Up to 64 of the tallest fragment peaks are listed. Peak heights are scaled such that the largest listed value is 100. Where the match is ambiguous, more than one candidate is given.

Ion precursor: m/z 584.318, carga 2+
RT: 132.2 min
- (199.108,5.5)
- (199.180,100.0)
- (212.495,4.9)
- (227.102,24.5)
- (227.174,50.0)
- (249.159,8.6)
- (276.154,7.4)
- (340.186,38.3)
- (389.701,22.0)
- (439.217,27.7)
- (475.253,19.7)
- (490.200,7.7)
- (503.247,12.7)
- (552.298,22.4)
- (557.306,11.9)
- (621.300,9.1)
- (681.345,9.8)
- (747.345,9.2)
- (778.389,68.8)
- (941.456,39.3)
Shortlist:
- LLYPELYEK - 99%
Molecular formula: C57H86N10O16 | Theoretical neutral mass: 1166.6223 Da | Intensity explained: 86% | Backbone bonds with an ion: 6 of 8 | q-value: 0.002 | Precursor neutral mass: 1166.621 Da | Peptide ends: one end was not made by the enzyme | Order not fixed by the main ion series: E8-K9
Ion assignments: internal PE-CO = 199.108; a2 = 199.180; internal PE = 227.102; b2 = 227.174; y2 = 276.154; internal PEL = 340.186; y6++ = 389.701; y3 = 439.217; internal LYPE = 503.247; y4 = 552.298; y5 = 681.345; y6 = 778.389; y7 = 941.456

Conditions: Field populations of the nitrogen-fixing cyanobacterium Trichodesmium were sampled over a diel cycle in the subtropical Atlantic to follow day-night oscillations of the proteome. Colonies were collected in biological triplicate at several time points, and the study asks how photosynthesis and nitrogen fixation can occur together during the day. Recorded for this sample: organism: Trichodesmium; material: colonies of mixed morphology; setting: open ocean surface, subtropical Atlantic; extract: SDS protein extract, tryptic digest. Proteolysis was carried out with trypsin. The mass spectrometer was Q Exactive HF.